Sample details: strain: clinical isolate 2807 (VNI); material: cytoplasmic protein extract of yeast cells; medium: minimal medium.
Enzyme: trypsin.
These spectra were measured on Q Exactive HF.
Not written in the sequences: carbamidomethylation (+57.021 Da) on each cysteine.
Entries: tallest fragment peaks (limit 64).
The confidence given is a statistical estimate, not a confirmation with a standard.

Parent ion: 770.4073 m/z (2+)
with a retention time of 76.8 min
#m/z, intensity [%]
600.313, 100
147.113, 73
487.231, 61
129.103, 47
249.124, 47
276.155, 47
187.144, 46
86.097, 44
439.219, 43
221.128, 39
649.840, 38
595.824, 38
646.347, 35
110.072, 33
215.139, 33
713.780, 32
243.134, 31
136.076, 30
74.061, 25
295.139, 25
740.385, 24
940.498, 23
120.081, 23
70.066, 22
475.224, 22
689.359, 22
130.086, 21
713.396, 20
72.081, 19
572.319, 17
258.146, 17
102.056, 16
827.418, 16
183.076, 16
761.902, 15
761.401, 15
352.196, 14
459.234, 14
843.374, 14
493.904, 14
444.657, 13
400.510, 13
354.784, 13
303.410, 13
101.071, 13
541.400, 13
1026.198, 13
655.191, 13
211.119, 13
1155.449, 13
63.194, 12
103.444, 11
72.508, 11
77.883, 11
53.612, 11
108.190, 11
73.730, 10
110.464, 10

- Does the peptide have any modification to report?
  No reportable modification.

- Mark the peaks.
  147.113 y_1+
276.155 y_2+
439.219 y_3+
740.385 y_6+
827.418 y_7+
940.498 y_8+
595.824 y_10++
646.347 y_11++
249.124 b_2+
487.231 b_4+
600.313 b_5+
713.396 b_6+
129.103 y_1-H2O+
130.086 y_1-NH3+
258.146 y_2-H2O+
74.061 a_1+
221.128 a_2+
459.234 a_4+
572.319 a_5+
761.401 precursor-H2O++
761.902 precursor-NH3++
187.144 int TL-CO
215.139 int TL
352.196 int THL
86.097 immonium L/I
102.056 immonium E
110.072 immonium H
120.081 immonium F
136.076 immonium Y

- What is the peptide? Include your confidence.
  TFTHLLSSTLYEK
Confidence: almost certain

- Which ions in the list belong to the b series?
  b2, b4, b5 and b6.

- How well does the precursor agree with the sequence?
  Compared with the calculated m/z (770.4063), the error amounts to +1.3 ppm.

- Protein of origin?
  Proteasome subunit beta (CNAG_00385, J9VEP5), residues 86 to 98.